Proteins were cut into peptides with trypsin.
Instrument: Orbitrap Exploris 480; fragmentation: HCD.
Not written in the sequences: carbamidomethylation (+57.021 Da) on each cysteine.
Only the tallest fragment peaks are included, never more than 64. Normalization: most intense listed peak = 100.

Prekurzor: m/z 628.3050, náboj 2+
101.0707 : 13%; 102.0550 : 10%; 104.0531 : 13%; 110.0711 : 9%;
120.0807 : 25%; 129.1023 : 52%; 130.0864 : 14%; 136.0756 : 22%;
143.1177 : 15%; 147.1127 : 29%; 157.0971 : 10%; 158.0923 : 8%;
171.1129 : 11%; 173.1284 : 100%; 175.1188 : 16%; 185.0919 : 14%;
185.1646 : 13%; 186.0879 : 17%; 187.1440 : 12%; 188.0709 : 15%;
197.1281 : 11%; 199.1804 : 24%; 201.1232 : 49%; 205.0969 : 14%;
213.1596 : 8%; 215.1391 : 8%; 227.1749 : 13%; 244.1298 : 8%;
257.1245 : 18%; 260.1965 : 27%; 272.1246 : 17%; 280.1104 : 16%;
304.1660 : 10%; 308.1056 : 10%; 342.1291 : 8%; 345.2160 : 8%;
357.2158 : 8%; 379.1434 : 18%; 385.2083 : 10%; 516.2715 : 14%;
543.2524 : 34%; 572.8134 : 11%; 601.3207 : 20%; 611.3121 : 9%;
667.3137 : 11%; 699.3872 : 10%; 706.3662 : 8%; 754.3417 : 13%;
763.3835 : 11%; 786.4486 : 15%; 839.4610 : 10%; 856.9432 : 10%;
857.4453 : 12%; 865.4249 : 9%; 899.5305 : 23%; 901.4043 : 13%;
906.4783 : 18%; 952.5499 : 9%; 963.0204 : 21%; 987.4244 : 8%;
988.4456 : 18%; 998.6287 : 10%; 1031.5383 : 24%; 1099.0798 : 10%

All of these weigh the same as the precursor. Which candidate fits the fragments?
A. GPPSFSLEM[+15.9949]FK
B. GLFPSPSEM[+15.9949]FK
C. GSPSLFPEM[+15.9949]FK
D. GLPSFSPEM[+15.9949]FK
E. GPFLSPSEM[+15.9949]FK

Chosen: D (GLPSFSPEM[+15.9949]FK).

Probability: 99%
Ions assigned: y1-H2O (129.1023), y9(2+) (543.2524), y1 (147.1127), immonium F (120.0807), y8 (988.4456), a2 (143.1177), y1-NH3 (130.0864), y6 (754.3417), immonium M (104.0531), y7 (901.4043), b2 (171.1129), y5 (667.3137), immonium E (102.0550)